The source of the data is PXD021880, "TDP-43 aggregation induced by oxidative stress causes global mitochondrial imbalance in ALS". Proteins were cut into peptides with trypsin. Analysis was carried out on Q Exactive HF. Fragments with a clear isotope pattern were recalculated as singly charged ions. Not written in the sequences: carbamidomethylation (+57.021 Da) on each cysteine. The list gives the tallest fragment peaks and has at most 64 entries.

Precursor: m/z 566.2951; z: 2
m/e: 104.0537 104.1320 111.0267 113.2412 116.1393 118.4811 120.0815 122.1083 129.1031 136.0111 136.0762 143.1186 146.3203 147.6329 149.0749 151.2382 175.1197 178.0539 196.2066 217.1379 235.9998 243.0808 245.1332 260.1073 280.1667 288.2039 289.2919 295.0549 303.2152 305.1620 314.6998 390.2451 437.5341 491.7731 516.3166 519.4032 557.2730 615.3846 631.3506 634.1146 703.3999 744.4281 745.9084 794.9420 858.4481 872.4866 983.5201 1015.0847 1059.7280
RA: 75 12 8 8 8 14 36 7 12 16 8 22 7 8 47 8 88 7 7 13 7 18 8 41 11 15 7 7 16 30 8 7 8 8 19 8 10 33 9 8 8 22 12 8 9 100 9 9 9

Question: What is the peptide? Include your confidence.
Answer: MQQEVVELR, 0.99

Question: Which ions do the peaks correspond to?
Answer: y1 175.1197; y2 288.2039; y4 516.3166; y5 615.3846; y6 744.4281; y7 872.4866; b2 260.1073; y8-17 983.5201; y8-18^2 491.7731; b2-17 243.0808; Imm-M 104.0537

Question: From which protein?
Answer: Targeting protein for Xklp2 (Tpx2, A2APB8), residues 223 to 231.